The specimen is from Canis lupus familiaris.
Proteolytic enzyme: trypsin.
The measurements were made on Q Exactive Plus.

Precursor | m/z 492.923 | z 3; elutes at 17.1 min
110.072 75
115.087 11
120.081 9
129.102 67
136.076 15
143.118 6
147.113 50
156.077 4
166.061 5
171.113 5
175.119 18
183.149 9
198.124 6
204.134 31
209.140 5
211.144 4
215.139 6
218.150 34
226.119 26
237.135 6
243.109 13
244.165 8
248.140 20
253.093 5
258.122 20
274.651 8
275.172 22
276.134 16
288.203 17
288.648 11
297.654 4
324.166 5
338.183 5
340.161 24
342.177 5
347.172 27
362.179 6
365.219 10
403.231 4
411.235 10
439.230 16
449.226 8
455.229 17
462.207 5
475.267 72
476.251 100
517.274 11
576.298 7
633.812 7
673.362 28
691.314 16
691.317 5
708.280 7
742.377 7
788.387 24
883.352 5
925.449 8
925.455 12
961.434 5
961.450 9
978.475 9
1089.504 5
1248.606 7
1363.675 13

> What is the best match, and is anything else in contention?
1. LPQNVHN[+0.9840]GVNQAGK (0.99)

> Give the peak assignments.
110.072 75 immonium H
115.087 11 ?
120.081 9 ?
129.102 67 y1-H2O
136.076 15 ?
143.118 6 ?
147.113 50 y1
156.077 4 ?
166.061 5 ?
171.113 5 ?
175.119 18 ?
183.149 9 a2
198.124 6 ?
204.134 31 y2
209.140 5 ?
211.144 4 b2
215.139 6 ?
218.150 34 ?
226.119 26 ?
237.135 6 ?
243.109 13 ?
244.165 8 ?
248.140 20 ?
253.093 5 ?
258.122 20 ?
274.651 8 ?
275.172 22 y3
276.134 16 ?
288.203 17 ?
288.648 11 ?
297.654 4 ?
324.166 5 ?
338.183 5 ?
340.161 24 int PQN
342.177 5 int QNV
347.172 27 ?
362.179 6 ?
365.219 10 ?
403.231 4 y4
411.235 10 ?
439.230 16 int PQNV
449.226 8 ?
455.229 17 y13^3
462.207 5 ?
475.267 72 ?
476.251 100 ?
517.274 11 y5
576.298 7 ?
633.812 7 y12^2
673.362 28 y7
691.314 16 ?
691.317 5 int PQNVHN[+0.9840]
708.280 7 ?
742.377 7 ?
788.387 24 y8
883.352 5 ?
925.449 8 y9
925.455 12 ?
961.434 5 ?
961.450 9 ?
978.475 9 ?
1089.504 5 ?
1248.606 7 ?
1363.675 13 y13